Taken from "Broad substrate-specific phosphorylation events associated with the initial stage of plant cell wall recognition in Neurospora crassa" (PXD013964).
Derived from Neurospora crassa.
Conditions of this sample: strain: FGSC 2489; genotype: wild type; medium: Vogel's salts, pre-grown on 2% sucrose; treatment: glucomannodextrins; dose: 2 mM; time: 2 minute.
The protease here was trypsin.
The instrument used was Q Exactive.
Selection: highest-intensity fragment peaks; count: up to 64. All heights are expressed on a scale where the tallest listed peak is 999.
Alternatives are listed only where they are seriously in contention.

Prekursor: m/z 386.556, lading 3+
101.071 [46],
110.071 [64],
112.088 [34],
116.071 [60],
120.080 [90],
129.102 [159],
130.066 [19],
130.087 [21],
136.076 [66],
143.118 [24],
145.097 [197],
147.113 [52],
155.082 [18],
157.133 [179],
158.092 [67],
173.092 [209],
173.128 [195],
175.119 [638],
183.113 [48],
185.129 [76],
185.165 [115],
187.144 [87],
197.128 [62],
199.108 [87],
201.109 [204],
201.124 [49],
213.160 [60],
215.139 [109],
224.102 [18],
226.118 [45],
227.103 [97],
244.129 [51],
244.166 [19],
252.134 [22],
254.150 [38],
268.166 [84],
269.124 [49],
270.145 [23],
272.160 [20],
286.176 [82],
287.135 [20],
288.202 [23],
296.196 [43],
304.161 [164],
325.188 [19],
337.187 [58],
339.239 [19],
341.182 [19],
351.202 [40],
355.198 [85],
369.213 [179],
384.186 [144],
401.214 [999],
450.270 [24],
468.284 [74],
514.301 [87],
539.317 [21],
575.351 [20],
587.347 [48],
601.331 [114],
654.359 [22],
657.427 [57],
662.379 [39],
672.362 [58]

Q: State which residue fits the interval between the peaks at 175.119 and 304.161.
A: The separation is 129.042, consistent with glutamate (E) at residue mass 129.043.

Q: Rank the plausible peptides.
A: TALTVASIPER
Match probability: 0.99
Close rivals: nothing close

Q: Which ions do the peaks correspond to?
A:
| m/z | ion |
|---|---|
| 175.12 | y1 +R |
| 304.16 | y2 +E |
| 401.21 | y3 +P |
| 201.11 | y3^2+ |
| 514.30 | y4 +I |
| 601.33 | y5 +S |
| 672.36 | y6 +A |
| 173.09 | b2 +TA |
| 286.18 | b3 +L |
| 158.09 | y1-NH3 |
| 287.14 | y2-NH3 |
| 384.19 | y3-NH3 |
| 654.36 | y6-H2O |
| 155.08 | b2-H2O |
| 268.17 | b3-H2O |
| 369.21 | b4-H2O |
| 468.28 | b5-H2O |
| 539.32 | b6-H2O |
| 145.10 | a2 |
| 157.13 | internal AL-CO |
| 173.13 | internal TV-CO |
| 183.11 | internal TV-H2O |
| 185.13 | internal AL |
| 187.14 | internal LT-CO |
| 197.13 | internal LT-H2O |
| 199.11 | internal PE-CO |
| 201.12 | internal TV |
| 215.14 | internal LT |
| 227.10 | internal PE |
| 254.15 | internal TVA-H2O |
| 272.16 | internal TVA |
| 112.09 | Imm-R-NH3 |

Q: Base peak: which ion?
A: m/z 401.214 is due to y3, that is, the last 3 residues (PER), charge 1+.

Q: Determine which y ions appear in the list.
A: y1, y2, y3, y4, y5 and y6.